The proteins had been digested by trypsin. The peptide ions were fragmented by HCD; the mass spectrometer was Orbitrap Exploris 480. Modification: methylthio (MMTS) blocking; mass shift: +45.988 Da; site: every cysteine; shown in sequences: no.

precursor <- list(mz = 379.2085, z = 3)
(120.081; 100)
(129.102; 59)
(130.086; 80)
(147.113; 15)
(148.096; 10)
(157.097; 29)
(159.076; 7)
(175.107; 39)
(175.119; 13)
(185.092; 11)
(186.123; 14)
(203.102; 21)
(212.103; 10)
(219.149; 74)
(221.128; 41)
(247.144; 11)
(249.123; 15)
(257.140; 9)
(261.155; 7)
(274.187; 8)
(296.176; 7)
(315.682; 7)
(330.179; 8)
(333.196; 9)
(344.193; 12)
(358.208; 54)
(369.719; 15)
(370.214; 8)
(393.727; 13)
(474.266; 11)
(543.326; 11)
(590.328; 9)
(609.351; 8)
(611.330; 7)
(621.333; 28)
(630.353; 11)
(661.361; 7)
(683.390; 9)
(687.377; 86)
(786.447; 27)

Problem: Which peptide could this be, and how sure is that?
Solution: TTFVGSGKPNK (0.99)

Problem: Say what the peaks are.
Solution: {"147.11": "y1+", "261.16": "y2+", "358.21": "y3+", "543.33": "y5+", "630.35": "y6+", "315.68": "y6++", "687.38": "y7+", "344.19": "y7++", "786.45": "y8+", "393.73": "y8++", "203.10": "b2+", "129.10": "y1-H2O+", "130.09": "y1-NH3+", "185.09": "b2-H2O+", "175.11": "a2+", "157.10": "internal VG", "186.12": "internal GK", "212.10": "internal PN", "219.15": "internal FV-CO", "221.13": "internal TF-CO", "247.14": "internal FV", "249.12": "internal TF", "330.18": "internal GSGK", "120.08": "F immonium"}

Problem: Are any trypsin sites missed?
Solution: None.